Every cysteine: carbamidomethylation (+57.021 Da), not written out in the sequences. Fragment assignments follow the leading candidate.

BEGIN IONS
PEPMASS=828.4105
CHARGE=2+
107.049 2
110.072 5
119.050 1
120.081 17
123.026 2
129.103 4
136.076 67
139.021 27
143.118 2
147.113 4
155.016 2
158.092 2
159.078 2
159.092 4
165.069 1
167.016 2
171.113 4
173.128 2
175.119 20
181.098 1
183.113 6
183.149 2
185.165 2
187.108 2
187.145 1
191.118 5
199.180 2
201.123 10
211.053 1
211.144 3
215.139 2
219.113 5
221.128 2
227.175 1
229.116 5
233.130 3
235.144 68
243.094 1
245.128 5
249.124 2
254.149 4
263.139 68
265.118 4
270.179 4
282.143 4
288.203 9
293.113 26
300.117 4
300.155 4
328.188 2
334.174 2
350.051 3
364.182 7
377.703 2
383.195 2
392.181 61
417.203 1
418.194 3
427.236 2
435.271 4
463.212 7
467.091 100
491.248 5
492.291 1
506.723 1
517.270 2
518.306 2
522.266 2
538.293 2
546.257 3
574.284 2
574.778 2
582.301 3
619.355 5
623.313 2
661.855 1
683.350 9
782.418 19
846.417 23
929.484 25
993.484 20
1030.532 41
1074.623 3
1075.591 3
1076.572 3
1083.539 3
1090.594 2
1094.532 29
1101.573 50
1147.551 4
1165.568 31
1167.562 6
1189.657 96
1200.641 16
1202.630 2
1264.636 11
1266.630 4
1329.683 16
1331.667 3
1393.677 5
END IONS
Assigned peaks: a2 at 235.144 | b2 at 263.139 | imm. Y at 136.076 | b3 at 392.181 | y9-CH4SO at 1101.573 | y8-CH4SO at 1030.532 | y9 at 1165.568 | y8 at 1094.532 | int(YE) at 293.113 | y7-CH4SO at 929.484 | y6 at 846.417 | y7 at 993.484 | y1 at 175.119 | y6-CH4SO at 782.418 | imm. F at 120.081 | y11-CH4SO at 1329.683 | y10-CH4SO at 1200.641 | y10 at 1264.636 | int(EV-CO) at 201.123 | y2 at 288.203 | y5 at 683.350 | a3 at 364.182 | y5-CH4SO at 619.355 | int(EV) at 229.116 | b2-H2O at 245.128 | y11 at 1393.677 | b4 at 491.248 | y9-H2O at 1147.551 | int(VA) at 171.113 | int(YT) at 265.118 | int(EVA-H2O) at 282.143 | y3 at 435.271 | int(EVA) at 300.155 | y4 at 582.301 | y4-CH4SO at 518.306 | int(TF) at 249.124 | y9-NH3 2+ at 574.778 | int(VA-CO) at 143.118 | y1-NH3 at 158.092 | int(TF-CO) at 221.128 | y9-H2O 2+ at 574.284
ID: VYEVATFYTM[+15.9949]FLR
Assignment confidence: 99%
Calculated monoisotopic mass: 1654.8065 Da | Precursor mass error: -0.0 ppm | Intensity explained: 66% | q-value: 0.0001 | Protein: NADH dehydrogenase [ubiquinone] flavoprotein 2, mitochondrial (ndufv2, Q6PBX8) | Organism: Danio rerio | Order taken from the database: V1-Y2

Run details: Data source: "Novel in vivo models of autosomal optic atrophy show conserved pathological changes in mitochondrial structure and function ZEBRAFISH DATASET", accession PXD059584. Sampled organism(s): Danio rerio. The study tests how loss of Opa1, the gene behind autosomal optic atrophy, affects mitochondrial proteins in vivo, using zebrafish opa1 crispant larvae. Heads of opa1 crispant and buffer-injected control larvae at about 123 hours post fertilisation were compared by label-free proteomics. Recorded for this sample: material: larval heads. Protein cleavage by trypsin. The measurements were made on Q Exactive. Fragment peaks have been charge-reduced to 1+ wherever their charge could be determined.